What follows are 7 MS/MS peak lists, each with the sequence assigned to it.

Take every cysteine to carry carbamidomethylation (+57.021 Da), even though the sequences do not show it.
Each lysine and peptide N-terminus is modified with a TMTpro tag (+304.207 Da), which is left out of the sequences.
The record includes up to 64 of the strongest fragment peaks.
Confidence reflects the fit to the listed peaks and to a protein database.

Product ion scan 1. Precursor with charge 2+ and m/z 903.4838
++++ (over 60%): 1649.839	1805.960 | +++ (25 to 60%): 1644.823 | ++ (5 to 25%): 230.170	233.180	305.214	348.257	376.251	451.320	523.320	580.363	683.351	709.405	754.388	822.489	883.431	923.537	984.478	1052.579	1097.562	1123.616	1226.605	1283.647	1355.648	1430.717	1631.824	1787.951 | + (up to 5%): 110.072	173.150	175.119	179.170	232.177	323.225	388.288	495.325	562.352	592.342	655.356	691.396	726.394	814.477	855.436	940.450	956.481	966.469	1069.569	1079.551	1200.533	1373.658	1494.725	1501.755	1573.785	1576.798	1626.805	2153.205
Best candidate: AFCAETLEEK
Certainty: almost certain, 99%
Matched peaks: 305.214 cleaved tag; 348.257 a1; 376.251 b1; 451.320 y1; 495.325 a2; 523.320 b2; 562.352 y2-H2O; 580.363 y2; 655.356 a3; 683.351 b3; 691.396 y3-H2O; 709.405 y3; 726.394 a4; 754.388 b4; 822.489 y4; 855.436 a5; 883.431 b5; 923.537 y5; 956.481 a6; 966.469 b6-H2O; 984.478 b6; 1052.579 y6; 1069.569 a7; 1079.551 b7-H2O; 1097.562 b7; 1123.616 y7; 1226.605 b8; 1283.647 y8; 1355.648 b9; 1430.717 y9; 1805.960 prec

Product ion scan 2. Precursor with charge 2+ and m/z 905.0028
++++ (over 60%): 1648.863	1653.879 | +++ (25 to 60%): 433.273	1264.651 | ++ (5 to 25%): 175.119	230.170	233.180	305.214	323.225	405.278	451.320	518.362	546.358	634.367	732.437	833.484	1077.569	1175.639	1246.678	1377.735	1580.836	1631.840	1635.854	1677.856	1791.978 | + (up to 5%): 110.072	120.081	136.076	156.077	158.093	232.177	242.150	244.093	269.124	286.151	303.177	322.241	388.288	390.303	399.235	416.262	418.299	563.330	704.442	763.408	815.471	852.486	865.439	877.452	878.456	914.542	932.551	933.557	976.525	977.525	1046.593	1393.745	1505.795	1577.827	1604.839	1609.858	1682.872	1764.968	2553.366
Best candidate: QIWTVNEAFIQR
Certainty: almost certain, 99%
Matched peaks: 120.081 imm(F); 158.093 y1-NH3; 175.119 y1; 286.151 y2-NH3; 303.177 y2; 305.214 cleaved tag; 399.235 y3-NH3; 405.278 a1; 416.262 y3; 433.273 b1; 518.362 a2; 546.358 b2; 563.330 y4; 634.367 y5; 704.442 a3; 732.437 b3; 763.408 y6; 815.471 b4-H2O; 833.484 b4; 877.452 y7; 914.542 b5-H2O; 932.551 b5; 976.525 y8; 1046.593 b6; 1077.569 y9; 1175.639 b7; 1246.678 b8; 1393.745 b9

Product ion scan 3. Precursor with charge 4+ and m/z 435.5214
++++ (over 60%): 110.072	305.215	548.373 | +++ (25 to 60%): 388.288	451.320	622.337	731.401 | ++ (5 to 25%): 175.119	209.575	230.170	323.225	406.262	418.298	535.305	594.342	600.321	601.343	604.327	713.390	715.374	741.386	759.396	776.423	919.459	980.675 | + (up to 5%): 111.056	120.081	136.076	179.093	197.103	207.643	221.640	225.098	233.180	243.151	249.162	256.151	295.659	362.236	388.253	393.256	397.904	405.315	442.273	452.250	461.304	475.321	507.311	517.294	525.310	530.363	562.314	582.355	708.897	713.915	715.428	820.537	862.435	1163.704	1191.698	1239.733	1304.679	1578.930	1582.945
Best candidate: TESHKPK
Certainty: almost certain, 99%
Matched peaks: 110.072 imm(H); 197.103 int. SH-CO; 225.098 int. SH; 305.215 cleaved tag; 397.904 b5+++; 406.262 b1; 451.320 y1; 507.311 a2; 517.294 b2-H2O; 530.363 y2-H2O; 535.305 b2; 548.373 y2; 594.342 a3; 604.327 b3-H2O; 622.337 b3; 731.401 a4; 741.386 b4-H2O; 759.396 b4; 980.675 y3; 1163.704 a5; 1191.698 b5

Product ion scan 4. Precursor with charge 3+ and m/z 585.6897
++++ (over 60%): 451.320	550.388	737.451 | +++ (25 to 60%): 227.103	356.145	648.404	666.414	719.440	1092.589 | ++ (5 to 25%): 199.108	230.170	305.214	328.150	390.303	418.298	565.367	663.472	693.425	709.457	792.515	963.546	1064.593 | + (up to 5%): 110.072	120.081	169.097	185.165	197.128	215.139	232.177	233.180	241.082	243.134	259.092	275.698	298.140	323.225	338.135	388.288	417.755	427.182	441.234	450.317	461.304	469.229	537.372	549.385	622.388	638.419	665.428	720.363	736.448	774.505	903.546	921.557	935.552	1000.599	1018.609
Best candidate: LFTAPEEIVK
Certainty: almost certain, 99%
Matched peaks: 120.081 imm(F); 169.097 int. AP; 199.108 int. PE-CO; 215.139 int. EI-CO; 227.103 int. PE; 241.082 int. EE-H2O; 243.134 int. EI; 259.092 int. EE; 275.698 y2++; 298.140 int. APE; 305.214 cleaved tag; 338.135 int. PEE-H2O; 356.145 int. PEE; 390.303 a1; 418.298 b1; 427.182 int. APEE; 451.320 y1; 469.229 int. PEEI; 537.372 a2; 550.388 y2; 565.367 b2; 638.419 a3; 648.404 b3-H2O; 663.472 y3; 666.414 b3; 709.457 a4; 719.440 b4-H2O; 737.451 b4; 774.505 y4-H2O; 792.515 y4; 903.546 y5-H2O; 921.557 y5; 935.552 a6; 963.546 b6; 1000.599 y6-H2O; 1018.609 y6; 1064.593 a7; 1092.589 b7

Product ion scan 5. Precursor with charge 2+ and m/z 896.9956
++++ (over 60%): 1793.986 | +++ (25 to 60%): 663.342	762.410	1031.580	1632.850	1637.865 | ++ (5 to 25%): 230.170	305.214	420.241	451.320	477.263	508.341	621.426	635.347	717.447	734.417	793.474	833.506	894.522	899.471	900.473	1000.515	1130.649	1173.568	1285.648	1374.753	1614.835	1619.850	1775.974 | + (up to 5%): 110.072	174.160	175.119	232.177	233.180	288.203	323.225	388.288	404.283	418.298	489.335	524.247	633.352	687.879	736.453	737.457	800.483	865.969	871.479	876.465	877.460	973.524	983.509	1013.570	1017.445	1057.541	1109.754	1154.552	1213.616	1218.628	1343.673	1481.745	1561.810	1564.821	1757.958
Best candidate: DGWVHTGDIGK
Certainty: almost certain, 99%
Matched peaks: 110.072 imm(H); 305.214 cleaved tag; 420.241 b1; 451.320 y1; 477.263 b2; 508.341 y2; 621.426 y3; 635.347 a3; 663.342 b3; 734.417 a4; 736.453 y4; 762.410 b4; 793.474 y5; 871.479 a5; 894.522 y6; 899.471 b5; 1000.515 b6; 1013.570 y7-H2O; 1031.580 y7; 1057.541 b7; 1130.649 y8; 1154.552 b8-H2O; 1285.648 b9

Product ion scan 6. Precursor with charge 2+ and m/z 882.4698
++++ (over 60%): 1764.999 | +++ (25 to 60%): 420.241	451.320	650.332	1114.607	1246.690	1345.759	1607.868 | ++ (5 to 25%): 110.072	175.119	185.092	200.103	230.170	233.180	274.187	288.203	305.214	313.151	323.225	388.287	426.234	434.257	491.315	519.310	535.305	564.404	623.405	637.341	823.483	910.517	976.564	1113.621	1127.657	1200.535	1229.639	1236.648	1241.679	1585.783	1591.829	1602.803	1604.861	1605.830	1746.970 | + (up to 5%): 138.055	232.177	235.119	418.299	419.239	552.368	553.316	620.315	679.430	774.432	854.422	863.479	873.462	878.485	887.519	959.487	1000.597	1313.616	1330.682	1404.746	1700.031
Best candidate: ETDGFSGSDLK
Certainty: almost certain, 99%
Matched peaks: 305.214 cleaved tag; 434.257 b1; 451.320 y1; 535.305 b2; 564.404 y2; 650.332 b3; 679.430 y3; 823.483 y5; 854.422 b5; 873.462 prec-H2O++; 910.517 y6; 1114.607 y8; 1200.535 b9; 1229.639 y9; 1313.616 b10; 1330.682 y10

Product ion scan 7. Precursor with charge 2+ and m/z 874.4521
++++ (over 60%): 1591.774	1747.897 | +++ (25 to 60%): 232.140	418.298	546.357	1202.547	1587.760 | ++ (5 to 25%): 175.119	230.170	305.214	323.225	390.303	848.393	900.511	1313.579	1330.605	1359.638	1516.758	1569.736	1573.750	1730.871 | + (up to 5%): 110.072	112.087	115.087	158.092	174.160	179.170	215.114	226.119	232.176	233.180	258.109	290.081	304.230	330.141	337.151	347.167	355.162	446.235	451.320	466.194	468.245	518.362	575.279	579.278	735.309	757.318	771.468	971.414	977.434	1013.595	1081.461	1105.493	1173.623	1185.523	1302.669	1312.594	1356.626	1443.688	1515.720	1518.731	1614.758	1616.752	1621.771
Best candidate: IQPQELCEVDGR
Certainty: almost certain, 99%
Matched peaks: 112.087 imm(R-NH3); 158.092 y1-NH3; 175.119 y1; 215.114 y2-NH3; 226.119 int. QP; 232.140 y2; 258.109 int. QE; 290.081 int. CE; 305.214 cleaved tag; 330.141 y3-NH3; 337.151 int. PQE-H2O; 347.167 y3; 355.162 int. PQE; 390.303 a1; 418.298 b1; 446.235 y4; 468.245 int. PQEL; 518.362 a2; 546.357 b2; 575.279 y5; 735.309 y6; 757.318 int. PQELCE; 771.468 b4; 848.393 y7; 900.511 b5; 977.434 y8; 1013.595 b6; 1105.493 y9; 1173.623 b7; 1185.523 y10-NH3; 1202.547 y10; 1302.669 b8; 1312.594 y11-H2O; 1313.579 y11-NH3; 1330.605 y11; 1516.758 b10; 1747.897 prec

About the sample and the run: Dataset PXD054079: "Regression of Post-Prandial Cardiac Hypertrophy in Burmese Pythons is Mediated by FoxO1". Organism(s): Python bivittatus. Proteolytic enzyme: trypsin. These spectra were measured on Q Exactive HF-X. Charge deconvolution was applied to those fragments whose charge was readable.